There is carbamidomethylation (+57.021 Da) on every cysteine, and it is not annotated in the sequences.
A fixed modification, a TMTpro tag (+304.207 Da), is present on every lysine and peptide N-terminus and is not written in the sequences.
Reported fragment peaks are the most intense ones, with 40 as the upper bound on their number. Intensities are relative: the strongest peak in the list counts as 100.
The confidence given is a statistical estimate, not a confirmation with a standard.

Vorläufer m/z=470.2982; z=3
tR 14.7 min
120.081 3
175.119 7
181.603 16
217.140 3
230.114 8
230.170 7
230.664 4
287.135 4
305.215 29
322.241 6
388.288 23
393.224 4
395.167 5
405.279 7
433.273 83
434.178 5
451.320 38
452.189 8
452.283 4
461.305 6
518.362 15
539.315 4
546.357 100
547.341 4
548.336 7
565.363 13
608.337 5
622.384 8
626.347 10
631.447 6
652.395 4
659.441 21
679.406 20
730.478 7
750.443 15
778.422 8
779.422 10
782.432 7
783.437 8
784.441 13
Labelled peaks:
whole tag: 305.215
a1: 405.279
b1: 433.273
y1: 451.320
a2: 518.362
b2: 546.357
y2-17: 548.336
y2: 565.363
y3: 622.384
a3: 631.447
b3: 659.441
y4: 679.406
b4: 730.478
y5: 750.443
Interpretation: QLIAGGNK, near certain, 99%
Elemental formula: C50[13C]14H111N13[15N]4O17; Matched intensity: 66%; Bond coverage: 7 of 7; Protein: Phosphopentomutase (Pgm2, Q7TSV4); Residues: 45-52; Species: Mus musculus; Observed mass: 1407.873 Da

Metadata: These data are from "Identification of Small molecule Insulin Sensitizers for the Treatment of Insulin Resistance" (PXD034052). The biological source of the sample is Mus musculus. Conditions of this sample: multiplex: pooled TMTpro-16plex channels of mixed experimental conditions. Peptides were produced with trypsin as the protease. MS/MS on Orbitrap Eclipse, fragmentation by HCD.